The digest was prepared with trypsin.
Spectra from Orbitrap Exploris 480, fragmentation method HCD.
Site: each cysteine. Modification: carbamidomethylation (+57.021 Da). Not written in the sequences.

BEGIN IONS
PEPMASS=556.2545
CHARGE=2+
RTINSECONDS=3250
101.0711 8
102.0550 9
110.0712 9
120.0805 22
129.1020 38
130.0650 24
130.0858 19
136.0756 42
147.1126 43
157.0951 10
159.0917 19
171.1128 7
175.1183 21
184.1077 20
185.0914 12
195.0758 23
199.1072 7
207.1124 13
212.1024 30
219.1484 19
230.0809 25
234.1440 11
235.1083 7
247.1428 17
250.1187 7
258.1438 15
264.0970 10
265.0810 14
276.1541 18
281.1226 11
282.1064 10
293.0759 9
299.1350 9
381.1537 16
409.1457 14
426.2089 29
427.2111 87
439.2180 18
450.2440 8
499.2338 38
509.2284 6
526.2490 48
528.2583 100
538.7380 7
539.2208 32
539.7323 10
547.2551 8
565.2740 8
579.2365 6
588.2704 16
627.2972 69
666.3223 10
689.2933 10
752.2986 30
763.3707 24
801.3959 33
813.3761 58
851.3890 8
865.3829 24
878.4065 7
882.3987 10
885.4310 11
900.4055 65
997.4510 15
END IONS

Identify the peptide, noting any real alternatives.
1. NPSWTSYEK (0.99)

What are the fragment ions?
immonium E (102.0550); y1-H2O (129.1020); y1-NH3 (130.0858); immonium Y (136.0756); y1 (147.1126); int. PS-CO (157.0951); immonium W (159.0917); a2 (184.1077); int. PS (185.0914); b2-NH3 (195.0758); b2 (212.1024); y2-H2O (258.1438); y2 (276.1541); b3-H2O (281.1226); b3-NH3 (282.1064); b3 (299.1350); y3 (439.2180); y8 2+ (499.2338); y4-NH3 (509.2284); y4 (526.2490); prec-H2O 2+ (547.2551); y5 (627.2972); y6 (813.3761); y7-H2O (882.3987); y7 (900.4055); y8 (997.4510)
Likely co-fragmented peptide: TSQM[Oxidation]HSITPTDFAGR/3 at m/z 555.59, with y1 (175.1183); y4 (450.2440); y5 (565.2740); y6 (666.3223); y7 (763.3707)